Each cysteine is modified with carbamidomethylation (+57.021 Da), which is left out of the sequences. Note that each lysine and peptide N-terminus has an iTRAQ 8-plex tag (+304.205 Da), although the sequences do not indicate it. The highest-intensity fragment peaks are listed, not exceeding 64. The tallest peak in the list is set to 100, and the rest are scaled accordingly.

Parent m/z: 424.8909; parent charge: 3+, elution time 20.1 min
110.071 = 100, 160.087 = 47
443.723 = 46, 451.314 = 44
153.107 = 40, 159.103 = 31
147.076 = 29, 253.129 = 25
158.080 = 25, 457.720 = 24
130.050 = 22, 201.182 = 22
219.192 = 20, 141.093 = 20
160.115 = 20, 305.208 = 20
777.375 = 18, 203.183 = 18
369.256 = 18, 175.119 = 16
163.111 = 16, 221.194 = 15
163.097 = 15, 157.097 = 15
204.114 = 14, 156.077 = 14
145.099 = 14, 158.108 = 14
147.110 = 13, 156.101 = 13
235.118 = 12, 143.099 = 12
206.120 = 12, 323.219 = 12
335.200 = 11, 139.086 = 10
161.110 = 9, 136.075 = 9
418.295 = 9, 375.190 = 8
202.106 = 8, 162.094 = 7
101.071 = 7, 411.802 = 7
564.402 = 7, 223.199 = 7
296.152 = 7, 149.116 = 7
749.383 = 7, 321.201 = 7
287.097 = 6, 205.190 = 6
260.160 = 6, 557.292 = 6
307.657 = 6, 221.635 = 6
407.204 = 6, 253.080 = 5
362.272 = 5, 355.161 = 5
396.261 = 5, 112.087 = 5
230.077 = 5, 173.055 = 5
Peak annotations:
m/z 147.076: y1 +Q
m/z 260.160: y2 +I
m/z 221.635: b1²⁺ +H
m/z 557.292: b2 +D
m/z 307.657: b3²⁺ +G
m/z 777.375: b4 +Y
m/z 457.720: b5²⁺ +H
m/z 130.050: y1-NH3
m/z 407.204: y7-H2O²⁺
m/z 749.383: a4
m/z 101.071: imm. Q
m/z 110.071: imm. H
m/z 136.075: imm. Y
m/z 305.208: intact tag
Ranking: {"HDGYHVIQ": "80%"}

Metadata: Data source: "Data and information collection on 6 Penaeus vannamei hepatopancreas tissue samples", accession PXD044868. Sampled organism(s): Penaeus vannamei. The sample: material: hepatopancreas; treatment: white spot syndrome virus infection; time: 12 h post infection. The protein sample was treated with trypsin for digestion. Run on Q Exactive HF.